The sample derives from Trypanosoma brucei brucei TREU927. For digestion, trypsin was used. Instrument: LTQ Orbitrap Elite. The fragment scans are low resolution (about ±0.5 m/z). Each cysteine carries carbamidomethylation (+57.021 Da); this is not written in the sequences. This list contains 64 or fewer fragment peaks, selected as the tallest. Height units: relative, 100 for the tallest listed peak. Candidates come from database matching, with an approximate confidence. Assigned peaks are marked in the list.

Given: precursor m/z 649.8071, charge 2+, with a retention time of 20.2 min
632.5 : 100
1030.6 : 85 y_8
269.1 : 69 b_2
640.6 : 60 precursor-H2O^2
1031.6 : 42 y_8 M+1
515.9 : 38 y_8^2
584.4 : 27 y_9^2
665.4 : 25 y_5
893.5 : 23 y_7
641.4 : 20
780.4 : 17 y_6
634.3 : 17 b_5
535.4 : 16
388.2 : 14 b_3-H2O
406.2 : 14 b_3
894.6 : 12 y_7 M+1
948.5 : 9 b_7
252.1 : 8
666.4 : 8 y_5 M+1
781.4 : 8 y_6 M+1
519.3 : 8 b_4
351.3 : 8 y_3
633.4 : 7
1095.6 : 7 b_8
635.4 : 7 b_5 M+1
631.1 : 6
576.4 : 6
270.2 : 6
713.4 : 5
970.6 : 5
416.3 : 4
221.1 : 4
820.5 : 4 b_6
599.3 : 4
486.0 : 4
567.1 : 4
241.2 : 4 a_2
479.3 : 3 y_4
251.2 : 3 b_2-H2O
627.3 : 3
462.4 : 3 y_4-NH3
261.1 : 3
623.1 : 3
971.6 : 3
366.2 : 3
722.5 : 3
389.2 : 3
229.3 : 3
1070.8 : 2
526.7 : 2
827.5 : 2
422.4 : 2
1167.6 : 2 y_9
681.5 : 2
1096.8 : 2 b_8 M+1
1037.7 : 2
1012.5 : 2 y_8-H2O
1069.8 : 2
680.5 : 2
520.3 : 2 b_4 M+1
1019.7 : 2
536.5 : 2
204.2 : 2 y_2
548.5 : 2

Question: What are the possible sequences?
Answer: MHHLDWQFGK
Probability correct: 99%

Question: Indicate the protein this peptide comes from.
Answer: Uncharacterized protein (Tb11.01.2340, Q383M2), residues 271 to 280.

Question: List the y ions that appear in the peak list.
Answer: y2, y3, y4, y5, y6, y7, y8 and y9.